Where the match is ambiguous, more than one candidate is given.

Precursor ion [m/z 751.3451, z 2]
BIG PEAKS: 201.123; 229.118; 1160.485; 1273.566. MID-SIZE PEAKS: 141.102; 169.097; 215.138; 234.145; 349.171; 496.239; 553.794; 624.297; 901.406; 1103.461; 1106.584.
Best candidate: VELGSDNYQFDSK [99%]
Mods: none
Elemental formula: C65H96N16O25
Monoisotopic mass: 1500.6733 Da
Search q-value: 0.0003
Measured neutral mass: 1500.676 Da
Residues whose order the peaks leave open: V1-E2, S5-D6, N7-Y8, S12-K13
Identified fragments: y2 +SK (234.145); y3 +D (349.171); y4 +F (496.239); y5 +Q (624.297); y7 +NY (901.406); y9 +SD (1103.461); y10 +G (1160.485); y11 +L (1273.566); b2 +VE (229.118); a2 (201.123)

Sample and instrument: Sample details: material: biological traces on historical clothing; extract: SDS-PAGE single band, trypsin digest. The enzyme used for digestion was trypsin. Recorded on Orbitrap Astral.